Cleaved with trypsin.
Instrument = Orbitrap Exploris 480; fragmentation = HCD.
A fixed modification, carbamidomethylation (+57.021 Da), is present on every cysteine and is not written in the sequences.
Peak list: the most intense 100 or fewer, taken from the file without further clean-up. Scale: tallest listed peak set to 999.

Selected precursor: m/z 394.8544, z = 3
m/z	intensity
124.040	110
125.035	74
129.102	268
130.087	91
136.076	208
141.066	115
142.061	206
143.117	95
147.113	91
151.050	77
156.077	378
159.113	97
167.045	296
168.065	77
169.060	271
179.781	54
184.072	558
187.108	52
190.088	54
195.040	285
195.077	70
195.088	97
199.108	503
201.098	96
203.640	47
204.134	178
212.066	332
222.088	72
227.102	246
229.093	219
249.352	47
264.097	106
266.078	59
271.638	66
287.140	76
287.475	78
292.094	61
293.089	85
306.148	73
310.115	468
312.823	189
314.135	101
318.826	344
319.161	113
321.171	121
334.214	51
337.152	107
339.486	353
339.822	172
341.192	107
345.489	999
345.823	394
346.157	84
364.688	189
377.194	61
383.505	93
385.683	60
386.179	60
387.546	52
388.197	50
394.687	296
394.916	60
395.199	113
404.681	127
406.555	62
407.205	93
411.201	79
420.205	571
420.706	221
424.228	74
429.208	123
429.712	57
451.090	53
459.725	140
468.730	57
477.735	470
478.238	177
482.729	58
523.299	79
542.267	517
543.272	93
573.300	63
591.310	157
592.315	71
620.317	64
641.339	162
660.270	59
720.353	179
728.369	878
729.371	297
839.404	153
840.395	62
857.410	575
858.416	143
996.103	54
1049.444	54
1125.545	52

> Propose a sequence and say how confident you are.
NNPESVTREH
Conf.: firm, 99%

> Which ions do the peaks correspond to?
156.08 y1, 201.10 a2, 212.07 b2-NH3, 229.09 b2, 271.64 y4 2+, 314.14 int PES, 318.83 y8 3+, 319.16 y8 3+ iso1, 321.17 y5 2+, 364.69 y6 2+, 420.21 y7-H2O 2+, 420.71 y7-H2O 2+ iso1, 429.21 y7 2+, 429.71 y7 2+ iso1, 468.73 y8-H2O 2+, 477.74 y8 2+, 478.24 y8 2+ iso1, 542.27 y4, 543.27 y4 iso1, 641.34 y5, 728.37 y6, 729.37 y6 iso1, 839.40 y7-H2O, 840.40 y7-NH3, 857.41 y7, 858.42 y7 iso1